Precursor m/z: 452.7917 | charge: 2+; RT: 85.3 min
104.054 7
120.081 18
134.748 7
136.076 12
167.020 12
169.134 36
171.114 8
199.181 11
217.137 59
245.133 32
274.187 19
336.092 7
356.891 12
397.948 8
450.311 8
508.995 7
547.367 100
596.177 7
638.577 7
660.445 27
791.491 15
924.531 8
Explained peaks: 450.311: y4 | 547.367: y5 | 274.187: y5++ | 660.445: y6 | 791.491: y7 | 245.133: b2 | 217.137: a2 | 104.054: Imm-M
Assignment: IMLPGVLR[Label:13C(6)]
Confidence: 99%
Modified residues: a heavy SILAC label on R8
Elemental formula: C35[13C]6H75N11O9S
Calculated monoisotopic mass: 903.5671 Da
Precursor error: +1.9 ppm
Matched intensity: 63%
Cleavages seen: 4 of 7
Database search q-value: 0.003
Organism: Homo sapiens
Order not shown by the fragments: G5-R8

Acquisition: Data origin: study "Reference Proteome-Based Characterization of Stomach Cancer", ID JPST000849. Sample organism: Homo sapiens. Quantitative proteomic characterization of stomach (gastric) cancer cell lines using a SILAC-labelled reference proteome as an internal standard. Several gastric cancer cell lines (SNU-1, SNU-5, SNU-16, MKN-45, MKN-74) were analysed with replicates and peptide fractionation. Sample details: strain: MKN-45; material: cells; health: stomach cancer; fraction: fraction 7. Cleaved with trypsin. Acquisition: HCD on Q Exactive.